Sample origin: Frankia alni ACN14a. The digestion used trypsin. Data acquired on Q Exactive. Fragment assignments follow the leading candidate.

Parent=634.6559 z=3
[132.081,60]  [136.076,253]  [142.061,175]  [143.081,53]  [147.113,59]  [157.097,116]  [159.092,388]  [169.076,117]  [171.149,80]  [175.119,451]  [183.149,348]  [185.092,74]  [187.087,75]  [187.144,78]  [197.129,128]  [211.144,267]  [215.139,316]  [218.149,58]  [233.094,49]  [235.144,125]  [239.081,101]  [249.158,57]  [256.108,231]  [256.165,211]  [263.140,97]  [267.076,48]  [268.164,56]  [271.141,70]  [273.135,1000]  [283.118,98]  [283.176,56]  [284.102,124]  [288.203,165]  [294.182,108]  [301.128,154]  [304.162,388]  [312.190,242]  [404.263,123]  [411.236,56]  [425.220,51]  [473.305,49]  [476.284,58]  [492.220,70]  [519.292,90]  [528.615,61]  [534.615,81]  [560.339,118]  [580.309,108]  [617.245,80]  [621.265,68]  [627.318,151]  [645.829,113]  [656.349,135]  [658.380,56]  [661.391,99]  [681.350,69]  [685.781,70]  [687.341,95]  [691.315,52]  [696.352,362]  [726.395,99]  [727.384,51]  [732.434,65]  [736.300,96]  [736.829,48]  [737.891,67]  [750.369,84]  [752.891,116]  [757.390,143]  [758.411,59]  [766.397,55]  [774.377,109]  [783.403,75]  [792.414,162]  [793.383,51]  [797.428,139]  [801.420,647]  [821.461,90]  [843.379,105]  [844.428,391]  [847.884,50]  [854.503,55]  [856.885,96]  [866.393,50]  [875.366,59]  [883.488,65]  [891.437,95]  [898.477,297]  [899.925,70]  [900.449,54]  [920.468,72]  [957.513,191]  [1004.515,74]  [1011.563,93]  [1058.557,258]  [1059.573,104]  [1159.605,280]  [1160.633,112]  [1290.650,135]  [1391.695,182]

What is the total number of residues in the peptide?
Peptide length = 16 residues.

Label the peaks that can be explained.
{"159.092": "W immonium", "175.119": "y1", "183.149": "PL-CO internal", "187.144": "LT-CO internal", "197.129": "LT-H2O internal", "211.144": "PL internal", "215.139": "LT internal", "233.094": "TM internal", "273.135": "a2", "283.118": "b2-H2O", "284.102": "b2-NH3", "294.182": "PLT-H2O internal", "301.128": "b2", "312.190": "PLT internal", "404.263": "y3", "519.292": "y4", "534.615": "y14+++", "580.309": "y10++", "645.829": "y11++", "656.349": "y5", "687.341": "y12-H2O++", "696.352": "y12++", "752.891": "y13++", "757.390": "y6", "792.414": "y14-H2O++", "801.420": "y14++", "844.428": "y7", "957.513": "y8", "1058.557": "y9", "1159.605": "y10", "1290.650": "y11", "1391.695": "y12"}

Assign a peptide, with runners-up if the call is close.
NWPLTMTTLSTHDTKR
Confidence in the match: confident
Alternative assignments: none